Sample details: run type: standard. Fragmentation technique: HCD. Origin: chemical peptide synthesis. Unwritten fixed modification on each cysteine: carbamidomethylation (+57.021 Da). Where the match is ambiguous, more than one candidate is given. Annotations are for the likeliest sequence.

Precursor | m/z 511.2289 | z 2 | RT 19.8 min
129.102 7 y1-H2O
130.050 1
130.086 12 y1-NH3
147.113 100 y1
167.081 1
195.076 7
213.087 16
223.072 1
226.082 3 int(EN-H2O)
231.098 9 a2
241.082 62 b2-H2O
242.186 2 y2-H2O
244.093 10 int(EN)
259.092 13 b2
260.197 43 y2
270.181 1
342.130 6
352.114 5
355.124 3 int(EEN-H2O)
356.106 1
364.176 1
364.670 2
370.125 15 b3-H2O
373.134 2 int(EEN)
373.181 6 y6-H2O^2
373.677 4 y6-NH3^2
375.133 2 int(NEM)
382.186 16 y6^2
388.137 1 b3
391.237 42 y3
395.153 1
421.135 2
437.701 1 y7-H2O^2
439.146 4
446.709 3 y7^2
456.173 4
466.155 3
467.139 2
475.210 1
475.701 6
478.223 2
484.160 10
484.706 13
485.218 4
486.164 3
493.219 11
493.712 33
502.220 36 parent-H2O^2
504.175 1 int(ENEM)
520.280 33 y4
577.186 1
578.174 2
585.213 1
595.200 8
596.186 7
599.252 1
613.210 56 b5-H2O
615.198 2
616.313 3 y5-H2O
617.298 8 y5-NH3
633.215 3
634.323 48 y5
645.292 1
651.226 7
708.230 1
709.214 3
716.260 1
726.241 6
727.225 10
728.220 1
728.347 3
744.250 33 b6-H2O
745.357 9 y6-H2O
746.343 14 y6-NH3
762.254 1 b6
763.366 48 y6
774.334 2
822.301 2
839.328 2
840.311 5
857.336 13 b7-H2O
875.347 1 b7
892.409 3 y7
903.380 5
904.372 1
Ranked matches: {"EEENEMIK": "99%"}
Modified residues: none
Precursor mass error: -0.1 ppm